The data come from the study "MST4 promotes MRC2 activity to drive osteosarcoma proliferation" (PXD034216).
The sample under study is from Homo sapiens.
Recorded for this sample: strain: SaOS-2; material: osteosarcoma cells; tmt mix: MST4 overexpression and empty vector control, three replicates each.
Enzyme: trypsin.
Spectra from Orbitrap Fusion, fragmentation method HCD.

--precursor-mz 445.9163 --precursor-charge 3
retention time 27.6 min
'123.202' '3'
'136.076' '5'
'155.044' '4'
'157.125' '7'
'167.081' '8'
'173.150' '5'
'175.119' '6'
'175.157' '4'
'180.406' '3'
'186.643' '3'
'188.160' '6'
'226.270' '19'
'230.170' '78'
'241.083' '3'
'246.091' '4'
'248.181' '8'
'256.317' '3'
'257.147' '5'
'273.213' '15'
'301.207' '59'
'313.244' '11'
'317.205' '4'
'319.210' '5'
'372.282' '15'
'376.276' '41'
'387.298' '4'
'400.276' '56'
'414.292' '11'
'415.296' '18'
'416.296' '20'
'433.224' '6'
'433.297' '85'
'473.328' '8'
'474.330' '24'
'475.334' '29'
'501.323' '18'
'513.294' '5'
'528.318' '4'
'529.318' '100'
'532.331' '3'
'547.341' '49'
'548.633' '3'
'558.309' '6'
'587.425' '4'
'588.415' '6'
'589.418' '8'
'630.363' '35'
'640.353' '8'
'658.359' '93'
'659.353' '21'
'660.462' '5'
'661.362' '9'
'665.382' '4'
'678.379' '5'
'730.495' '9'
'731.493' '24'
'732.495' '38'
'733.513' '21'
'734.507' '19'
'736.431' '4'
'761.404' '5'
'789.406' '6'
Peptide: (+229.16)-AVEEMNGK(+229.16)
Match probability: 99%
Modifications: a TMT 6/10/11-plex tag on the N-terminus and a TMT 6/10/11-plex tag on K8; Elemental formula: C51[13C]8H100N12[15N]2O18S; Precursor error: +0.1 ppm; Matched intensity: 61%; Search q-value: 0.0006; Organism: Homo sapiens; Measured neutral mass: 1334.727 Da
Labelled peaks: {"376.28": "y_1 +K(+229.16)", "433.30": "y_2 +G", "547.34": "y_3 +N", "678.38": "y_4 +M", "301.21": "b_1 +(+229.16)-A", "400.28": "b_2 +V", "529.32": "b_3 +E", "658.36": "b_4 +E", "789.41": "b_5 +M", "640.35": "b_4-H2O", "273.21": "a_1", "372.28": "a_2", "501.32": "a_3", "630.36": "a_4", "761.40": "a_5", "246.09": "int MN", "230.17": "cleaved tag"}